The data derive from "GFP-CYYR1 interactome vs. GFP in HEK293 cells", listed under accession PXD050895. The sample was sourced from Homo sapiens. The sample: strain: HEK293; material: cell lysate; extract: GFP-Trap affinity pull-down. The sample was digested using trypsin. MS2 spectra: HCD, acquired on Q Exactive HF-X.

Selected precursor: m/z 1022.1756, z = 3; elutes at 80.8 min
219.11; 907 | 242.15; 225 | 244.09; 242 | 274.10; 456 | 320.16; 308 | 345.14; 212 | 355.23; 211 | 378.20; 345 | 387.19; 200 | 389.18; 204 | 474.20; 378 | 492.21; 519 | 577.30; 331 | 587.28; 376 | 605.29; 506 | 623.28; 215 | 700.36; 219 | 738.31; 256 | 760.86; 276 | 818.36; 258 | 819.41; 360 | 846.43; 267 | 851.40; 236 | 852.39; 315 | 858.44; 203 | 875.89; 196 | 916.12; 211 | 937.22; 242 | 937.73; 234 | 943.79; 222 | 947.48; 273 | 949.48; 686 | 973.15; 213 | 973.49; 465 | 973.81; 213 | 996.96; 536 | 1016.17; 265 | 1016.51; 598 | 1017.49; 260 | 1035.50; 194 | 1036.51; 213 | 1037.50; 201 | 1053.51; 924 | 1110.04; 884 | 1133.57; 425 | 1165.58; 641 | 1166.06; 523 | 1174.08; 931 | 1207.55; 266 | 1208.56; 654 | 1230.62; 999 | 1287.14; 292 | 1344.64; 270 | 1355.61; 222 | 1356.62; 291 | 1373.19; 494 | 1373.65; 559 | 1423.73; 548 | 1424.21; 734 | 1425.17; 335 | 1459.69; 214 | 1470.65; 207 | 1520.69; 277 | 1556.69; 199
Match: FATGDIIQIINKDDSNWWQGRVEGSSK, 99%
Chemical formula: C135H206N38O44
Calculated mass: 3063.5050 Da
Precursor mass error: -0.0 ppm
Explained intensity: 61%
Cleavages seen: 15 of 26
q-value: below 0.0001
Neutral mass: 3063.505 Da
Order taken from the database: G4-D5, N11-K12, S15-W17, Q19-E23, G24-S26
Fragment matches:
219.11; 907 (b2) | 242.15; 225 (internal IQ) | 244.09; 242 (?) | 274.10; 456 (internal TGD) | 320.16; 308 (b3) | 345.14; 212 (internal ATGD) | 355.23; 211 (internal IIQ) | 378.20; 345 (y4) | 387.19; 200 (internal TGDI) | 389.18; 204 (?) | 474.20; 378 (b5-H2O) | 492.21; 519 (b5) | 577.30; 331 (a6) | 587.28; 376 (b6-H2O) | 605.29; 506 (b6) | 623.28; 215 (?) | 700.36; 219 (b7-H2O) | 738.31; 256 (?) | 760.86; 276 (y13^2+) | 818.36; 258 (?) | 819.41; 360 (?) | 846.43; 267 (b8) | 851.40; 236 (?) | 852.39; 315 (?) | 858.44; 203 (?) | 875.89; 196 (y15^2+) | 916.12; 211 (?) | 937.22; 242 (?) | 937.73; 234 (?) | 943.79; 222 (?) | 947.48; 273 (y9) | 949.48; 686 (?) | 973.15; 213 (y26^3+) | 973.49; 465 (y26^3+ isotope) | 973.81; 213 (?) | 996.96; 536 (y17^2+) | 1016.17; 265 (precursor-H2O^3+) | 1016.51; 598 (precursor-NH3^3+) | 1017.49; 260 (?) | 1035.50; 194 (?) | 1036.51; 213 (?) | 1037.50; 201 (?) | 1053.51; 924 (y18^2+) | 1110.04; 884 (y19^2+) | 1133.57; 425 (y10) | 1165.58; 641 (y20-NH3^2+) | 1166.06; 523 (?) | 1174.08; 931 (y20^2+) | 1207.55; 266 (?) | 1208.56; 654 (?) | 1230.62; 999 (y21^2+) | 1287.14; 292 (y22^2+) | 1344.64; 270 (?) | 1355.61; 222 (?) | 1356.62; 291 (?) | 1373.19; 494 (y24^2+) | 1373.65; 559 (?) | 1423.73; 548 (y25^2+) | 1424.21; 734 (?) | 1425.17; 335 (?) | 1459.69; 214 (b26^2+) | 1470.65; 207 (?) | 1520.69; 277 (?) | 1556.69; 199 (?)